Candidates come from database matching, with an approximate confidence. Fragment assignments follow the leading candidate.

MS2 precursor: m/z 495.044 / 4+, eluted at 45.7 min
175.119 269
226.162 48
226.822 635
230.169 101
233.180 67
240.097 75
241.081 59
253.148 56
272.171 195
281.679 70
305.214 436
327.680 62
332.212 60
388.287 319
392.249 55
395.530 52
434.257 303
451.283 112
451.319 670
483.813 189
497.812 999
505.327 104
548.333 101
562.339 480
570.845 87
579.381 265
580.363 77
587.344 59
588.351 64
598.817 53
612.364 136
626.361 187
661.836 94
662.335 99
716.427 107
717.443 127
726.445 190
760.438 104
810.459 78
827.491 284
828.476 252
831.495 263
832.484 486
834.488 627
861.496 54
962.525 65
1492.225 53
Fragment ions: y1 +K[+304.2071] = 451.319, y1++ = 226.162, y2 +Q = 579.381, y3 +F = 726.445, b1 +[+304.2071]-E = 434.257, b3++ +QK[+304.2071] = 497.812, b5++ +EQ = 626.361, y2-NH3++ = 281.679, intact tag = 305.214
Best hit: [+304.2071]-EQK[+304.2071]EQFQK[+304.2071] (0.99)
Molecular formula: C70[13C]21H148N16[15N]6O25; Matched intensity: 34%; Cleavages seen: 5 of 7; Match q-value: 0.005; Species: Bdellovibrio bacteriovorus; Order taken from the database: Q2-K3, E4-Q5

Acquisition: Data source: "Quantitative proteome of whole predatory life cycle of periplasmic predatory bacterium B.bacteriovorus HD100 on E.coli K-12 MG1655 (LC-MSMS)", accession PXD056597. Sample source (organism): Bdellovibrio bacteriovorus HD100. Conditions of this sample: strain: HD100 and K-12 MG1655; material: cell pellet; genotype: wild type; medium: Ca/HEPES buffer. Proteolysis was carried out with trypsin. The peptides were measured on Orbitrap Fusion Lumos.